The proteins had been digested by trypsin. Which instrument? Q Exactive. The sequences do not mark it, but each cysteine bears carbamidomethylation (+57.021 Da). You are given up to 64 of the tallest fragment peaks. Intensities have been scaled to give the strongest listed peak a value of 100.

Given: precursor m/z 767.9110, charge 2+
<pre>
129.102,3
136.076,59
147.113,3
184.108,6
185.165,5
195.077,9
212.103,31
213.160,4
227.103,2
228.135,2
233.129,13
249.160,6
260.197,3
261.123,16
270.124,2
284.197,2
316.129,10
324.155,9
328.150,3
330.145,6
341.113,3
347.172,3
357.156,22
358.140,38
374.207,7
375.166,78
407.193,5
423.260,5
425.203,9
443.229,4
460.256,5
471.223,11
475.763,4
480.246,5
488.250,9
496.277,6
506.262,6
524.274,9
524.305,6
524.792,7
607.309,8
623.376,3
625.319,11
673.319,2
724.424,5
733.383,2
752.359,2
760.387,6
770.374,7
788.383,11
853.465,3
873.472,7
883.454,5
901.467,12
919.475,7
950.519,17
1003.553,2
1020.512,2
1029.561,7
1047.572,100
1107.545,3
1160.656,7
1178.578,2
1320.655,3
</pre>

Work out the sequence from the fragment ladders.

The uncharged mass of the precursor at m/z 767.9110 (2+) is 1533.807 Da.

y ions, from the C-terminus, starting at water plus a proton (19.018):
y1 147.113: +128.095 = K
y2 260.197: +113.084 = L/I
y3 423.260: +163.063 = Y
y4 524.305: +101.045 = T
y5 623.376: +99.071 = V
y6 724.424: +101.048 = T
y7 853.465: +129.041 = E
y8 950.519: +97.054 = P
y9 1047.572: +97.053 = P
y10 1160.656: +113.084 = L/I
Interval from the last y ion to the full peptide (MH+): 374.16 = an unresolved gap

b ladder (N-terminus first), start = proton (1.007):
b2 212.103: +211.096 = a gap that could be N + P
b3 375.166: +163.063 = Y
b4 488.250: +113.084 = L/I

So far the sequence reads [gap 211.096]YLPPETVTYLK, with masses in place of the unread parts. L stands for leucine or isoleucine, which have the same mass.

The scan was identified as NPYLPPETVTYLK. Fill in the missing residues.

NP accounts for the 211.096 gap (calc. 211.096).
The peptide's calculated mass is 1533.808 Da.

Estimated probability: 99%
Explained peaks: 129.102: y1-H2O, 136.076: imm(Y), 147.113: y1, 184.108: a2, 195.077: b2-NH3, 212.103: b2, 227.103: int(PE), 233.129: int(PY-CO), 260.197: y2, 261.123: int(PY), 324.155: int(PPE), 328.150: int(PET), 347.172: a3, 357.156: b3-H2O, 358.140: b3-NH3, 374.207: int(PYL), 375.166: b3, 423.260: y3, 425.203: int(PPET), 460.256: a4, 471.223: b4-NH3, 475.763: y8++, 488.250: b4, 524.274: int(PPETV), 524.305: y4, 623.376: y5, 625.319: int(PPETVT), 724.424: y6, 853.465: y7, 950.519: y8, 1029.561: y9-H2O, 1047.572: y9, 1160.656: y10
Probably mixed in: LVAAASTWLQETSR [z=2] - 213.160: b2, 284.197: b3, 733.383: y6, 1020.512: y8, 1107.545: y9, 1178.578: y10, 1320.655: y12